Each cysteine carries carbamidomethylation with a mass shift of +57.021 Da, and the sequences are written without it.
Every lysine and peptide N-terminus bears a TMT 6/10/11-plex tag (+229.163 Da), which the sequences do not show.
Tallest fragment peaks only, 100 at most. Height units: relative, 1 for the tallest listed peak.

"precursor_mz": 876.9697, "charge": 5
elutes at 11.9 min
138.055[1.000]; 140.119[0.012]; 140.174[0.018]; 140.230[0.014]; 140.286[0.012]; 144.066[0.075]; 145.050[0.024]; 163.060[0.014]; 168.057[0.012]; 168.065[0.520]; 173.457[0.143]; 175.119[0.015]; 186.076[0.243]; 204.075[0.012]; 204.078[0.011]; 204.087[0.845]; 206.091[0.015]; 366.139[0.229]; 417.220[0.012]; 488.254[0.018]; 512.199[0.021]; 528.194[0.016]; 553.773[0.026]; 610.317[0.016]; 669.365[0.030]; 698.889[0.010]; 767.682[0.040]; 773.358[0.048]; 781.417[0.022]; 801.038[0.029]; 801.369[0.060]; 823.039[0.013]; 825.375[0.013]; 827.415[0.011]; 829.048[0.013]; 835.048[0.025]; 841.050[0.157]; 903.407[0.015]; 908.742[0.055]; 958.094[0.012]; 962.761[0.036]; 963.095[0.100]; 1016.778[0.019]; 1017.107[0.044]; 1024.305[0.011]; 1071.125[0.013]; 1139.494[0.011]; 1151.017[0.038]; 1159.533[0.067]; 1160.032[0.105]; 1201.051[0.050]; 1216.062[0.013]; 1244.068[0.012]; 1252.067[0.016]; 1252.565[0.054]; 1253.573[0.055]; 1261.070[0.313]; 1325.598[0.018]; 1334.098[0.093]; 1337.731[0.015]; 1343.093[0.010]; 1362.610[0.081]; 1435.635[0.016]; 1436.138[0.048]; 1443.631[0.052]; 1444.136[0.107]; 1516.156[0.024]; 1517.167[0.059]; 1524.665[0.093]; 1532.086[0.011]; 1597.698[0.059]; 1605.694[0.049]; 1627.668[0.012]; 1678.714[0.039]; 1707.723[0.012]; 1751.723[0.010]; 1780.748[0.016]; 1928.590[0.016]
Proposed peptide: RHEEGHMLNCTCFGQGR carrying about 2061 Da of N-glycan of unsettled composition, taking the precursor as the M+2 isotope peak (high)
Fragment annotation: 175.119 y1; 417.220 y4; 825.375 y7; 781.417 b4; 488.254 b6 2+; 553.773 b7 2+; 610.317 b8 2+; 138.055 ox HexNAc fragment; 144.066 ox HexNAc fragment; 168.065 ox HexNAc-2H2O; 186.076 ox HexNAc-H2O; 204.087 ox HexNAc; 366.139 ox HexHexNAc; 512.199 ox HexHexNAcFuc; 528.194 ox Hex2HexNAc; 773.358 Y0 3+; 841.050 Y1 3+; 908.742 Y2 3+; 962.761 Y3 3+; 1016.778 Y4 3+; 1159.533 Y0 2+; 1261.070 Y1 2+; 1334.098 Y1+Fuc 2+; 1362.610 Y2 2+; 1435.635 Y2+Fuc 2+; 1443.631 Y3 2+; 1524.665 Y4 2+; 1605.694 Y5 2+; 963.095 Y3 3+ 13C; 1017.107 Y4 3+ 13C; 1160.032 Y0 2+ 13C; 1436.138 Y2+Fuc 2+ 13C; 1444.136 Y3 2+ 13C

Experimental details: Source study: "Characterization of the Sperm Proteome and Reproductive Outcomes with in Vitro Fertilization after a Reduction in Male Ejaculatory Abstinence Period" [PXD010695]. The analysed material came from Homo sapiens. Sample details: material: sperm from semen; clinical group: normal. Digestion: trypsin. Peptides were fragmented with HCD and the spectra were recorded on Orbitrap Fusion.